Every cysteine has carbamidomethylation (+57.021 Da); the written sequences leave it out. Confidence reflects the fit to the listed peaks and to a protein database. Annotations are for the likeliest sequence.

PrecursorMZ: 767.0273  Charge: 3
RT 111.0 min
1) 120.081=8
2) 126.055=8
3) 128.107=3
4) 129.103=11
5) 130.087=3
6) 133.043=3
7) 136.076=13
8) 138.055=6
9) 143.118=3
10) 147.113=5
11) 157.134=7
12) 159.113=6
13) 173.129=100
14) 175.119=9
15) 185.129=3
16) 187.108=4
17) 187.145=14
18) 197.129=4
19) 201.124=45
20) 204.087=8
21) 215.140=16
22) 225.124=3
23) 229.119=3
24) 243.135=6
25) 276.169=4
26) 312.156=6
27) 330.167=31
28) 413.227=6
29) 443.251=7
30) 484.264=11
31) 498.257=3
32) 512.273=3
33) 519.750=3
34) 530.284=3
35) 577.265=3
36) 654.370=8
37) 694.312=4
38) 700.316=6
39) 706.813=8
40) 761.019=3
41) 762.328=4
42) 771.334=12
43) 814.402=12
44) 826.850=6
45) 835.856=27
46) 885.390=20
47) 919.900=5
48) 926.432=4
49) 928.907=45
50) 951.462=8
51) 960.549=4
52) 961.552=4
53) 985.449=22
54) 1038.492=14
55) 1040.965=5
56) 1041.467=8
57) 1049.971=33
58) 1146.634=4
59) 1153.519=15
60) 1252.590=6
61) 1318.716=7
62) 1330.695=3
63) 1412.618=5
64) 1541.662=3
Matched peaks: imm(C(cam)) 133.043; int. IA-28 157.134; int. SV-28 159.113; a2 173.129; y1 175.119; int. IA 185.129; int. SV 187.108; b2 201.124; int. IE-28 215.140; int. IE-18 225.124; int. VE 229.119; int. IE 243.135; y2 276.169; b3-18 312.156; b3 330.167; y3 413.227; b4 443.251; y4 484.264; b5-18 512.273; y9^2+ 519.750; b5 530.284; y10^2+ 577.265; y6 654.370; y18^3+ 700.316; y12^2+ 706.813; prec-18^3+ 761.019; y13-18^2+ 762.328; y13^2+ 771.334; y7 814.402; y14-18^2+ 826.850; y14^2+ 835.856; y15^2+ 885.390; y16-18^2+ 919.900; y16^2+ 928.907; y8 951.462; y17^2+ 985.449; y9 1038.492; y18-18^2+ 1040.965; y18-17^2+ 1041.467; y18^2+ 1049.971; y10 1153.519; y11 1252.590; y12 1412.618; y13 1541.662
Top candidate: SIELSVEECVDSHCGIAHTR
Conf.: high
Calculated mass: 2298.0369 Da
Mass error: +10.1 ppm
Intensity explained: 82%
Cleavages seen: 17 of 19
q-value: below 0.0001
From protein: glutamine--fructose-6-phosphate transaminase (isomerizing) (101743496, A0A8R2ALC1)
Position in protein: 70-89
Species: Bombyx mori
Measured neutral mass: 2298.060 Da
Order not shown by the fragments: S1-I2, G15-I16

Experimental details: The material is from Bombyx mori. The study characterises the N-glycome and N-glycoproteome of the silkworm Bombyx mori larvae and pupae, including virus-susceptible and virus-resistant strains, and finds glucuronylated and phosphorylcholine-modified glycans. The deposited run is a HILIC-enriched tryptic glycopeptide sample used to identify which proteins carry these glycans. Proteins were cut into peptides with trypsin. MS/MS on Q Exactive HF, fragmentation by HCD.